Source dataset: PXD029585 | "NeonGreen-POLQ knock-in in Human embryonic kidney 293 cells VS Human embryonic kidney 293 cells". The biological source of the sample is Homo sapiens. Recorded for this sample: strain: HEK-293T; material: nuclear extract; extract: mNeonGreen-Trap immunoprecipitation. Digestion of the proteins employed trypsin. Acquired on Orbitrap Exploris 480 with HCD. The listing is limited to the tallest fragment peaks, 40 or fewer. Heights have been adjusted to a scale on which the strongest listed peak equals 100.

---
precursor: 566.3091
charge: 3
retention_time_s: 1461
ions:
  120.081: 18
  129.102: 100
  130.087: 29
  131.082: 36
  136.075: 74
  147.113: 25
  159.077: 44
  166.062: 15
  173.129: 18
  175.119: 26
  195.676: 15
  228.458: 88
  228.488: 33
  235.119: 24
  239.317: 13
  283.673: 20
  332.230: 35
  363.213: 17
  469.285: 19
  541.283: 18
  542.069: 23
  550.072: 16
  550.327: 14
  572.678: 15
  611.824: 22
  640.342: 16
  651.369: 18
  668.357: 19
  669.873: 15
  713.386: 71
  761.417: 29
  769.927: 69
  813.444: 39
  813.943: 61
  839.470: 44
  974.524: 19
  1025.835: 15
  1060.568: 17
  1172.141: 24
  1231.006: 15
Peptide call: ASLSRPLNYEPHKGK
Match confidence: confident, 99%
Modified residues: none | Elemental formula: C75H121N23O22 | Monoisotopic mass: 1695.9057 Da | Share of listed intensity explained: 61% | Protein match: Nucleolar and spindle-associated protein 1 (NUSAP1, Q9BXS6) | Location: 362-376 | Protein's organism: Homo sapiens | Precursor neutral mass: 1695.905 Da | Residues the ladder does not order: R5-N8, Y9-E10, K13-G14
Marked peaks: y1 147.113; y3 332.230; y4 469.285; y5²⁺ 283.673; y11²⁺ 669.873; y12²⁺ 713.386; y13²⁺ 769.927; y14²⁺ 813.444; b2 159.077; b8 839.470; y1-H2O 129.102; y1-NH3 130.087; y13-NH3²⁺ 761.417; a2 131.082; int(PH) 235.119; int(PHK) 363.213; Imm-Y 136.075; y14²⁺+i 813.943